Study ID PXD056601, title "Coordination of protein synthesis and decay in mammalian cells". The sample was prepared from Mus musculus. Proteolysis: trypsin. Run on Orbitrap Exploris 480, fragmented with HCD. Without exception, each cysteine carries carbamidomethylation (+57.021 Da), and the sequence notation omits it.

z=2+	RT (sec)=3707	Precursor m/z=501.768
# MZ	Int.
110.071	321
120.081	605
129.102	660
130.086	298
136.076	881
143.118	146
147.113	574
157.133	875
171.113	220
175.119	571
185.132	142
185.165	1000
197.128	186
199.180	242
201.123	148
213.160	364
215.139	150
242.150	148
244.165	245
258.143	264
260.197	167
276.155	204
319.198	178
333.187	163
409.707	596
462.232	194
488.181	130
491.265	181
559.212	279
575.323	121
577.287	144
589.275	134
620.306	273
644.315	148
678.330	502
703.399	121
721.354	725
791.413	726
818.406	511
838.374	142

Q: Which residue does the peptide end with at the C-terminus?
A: K = lysine.

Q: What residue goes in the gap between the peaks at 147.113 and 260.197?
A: The peaks are 113.084 apart, matching leucine or isoleucine (L/I) with residue mass 113.084.

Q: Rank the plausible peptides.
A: AIPTECAIK, near certain

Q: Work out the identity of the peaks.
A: y1 = 147.11 | y2 = 260.20 | y4 = 491.27 | y5 = 620.31 | y6 = 721.35 | y7 = 818.41 | y7++ = 409.71 | y1-H2O = 129.10 | y1-NH3 = 130.09 | a2 = 157.13 | internal PTEC = 488.18